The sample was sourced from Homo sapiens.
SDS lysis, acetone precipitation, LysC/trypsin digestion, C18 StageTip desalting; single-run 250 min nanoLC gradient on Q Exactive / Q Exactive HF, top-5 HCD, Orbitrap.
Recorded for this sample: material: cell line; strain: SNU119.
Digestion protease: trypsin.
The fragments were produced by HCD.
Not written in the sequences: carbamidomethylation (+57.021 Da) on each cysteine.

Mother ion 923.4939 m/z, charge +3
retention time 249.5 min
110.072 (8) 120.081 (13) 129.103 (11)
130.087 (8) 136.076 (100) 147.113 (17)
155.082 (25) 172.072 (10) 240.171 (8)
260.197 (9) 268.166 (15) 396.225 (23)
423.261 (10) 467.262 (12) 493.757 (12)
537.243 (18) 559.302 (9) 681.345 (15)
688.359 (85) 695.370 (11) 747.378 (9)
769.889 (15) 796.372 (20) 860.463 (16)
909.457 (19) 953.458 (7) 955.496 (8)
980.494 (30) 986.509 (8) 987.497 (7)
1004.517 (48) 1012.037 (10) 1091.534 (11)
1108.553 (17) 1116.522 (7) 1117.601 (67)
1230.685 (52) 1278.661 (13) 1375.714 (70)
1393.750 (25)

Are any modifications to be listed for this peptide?
Yes. Modification entry: carbamylation on the N-terminus.

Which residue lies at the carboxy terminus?
Lysine [K].

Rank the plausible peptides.
[+43.0058]-QVEHPLLSGLLYPGLQALDEEYLK
Assignment confidence: confident, 99%

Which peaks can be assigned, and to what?
147.113 → y1
260.197 → y2
423.261 → y3
681.345 → y5
796.372 → y6
909.457 → y7
980.494 → y8
1108.553 → y9
1278.661 → y11
1375.714 → y12
688.359 → y12++
769.889 → y13++
172.072 → b1
537.243 → b4
747.378 → b6
860.463 → b7
1004.517 → b9
1117.601 → b10
559.302 → b10++
1230.685 → b11
1393.750 → b12
129.103 → y1-H2O
130.087 → y1-NH3
1091.534 → y9-NH3
986.509 → b9-H2O
987.497 → b9-NH3
493.757 → b9-H2O++
155.082 → int. PG
268.166 → int. PGL
396.225 → int. PGLQ
467.262 → int. PGLQA
110.072 → H immonium
136.076 → Y immonium

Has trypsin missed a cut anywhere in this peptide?
Missed sites: 0.

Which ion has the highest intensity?
m/z 136.076 is identified as Y immonium, representing the immonium ion of tyrosine.

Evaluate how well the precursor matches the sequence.
Since the calculated m/z is 923.4884, the error works out to +6.0 ppm.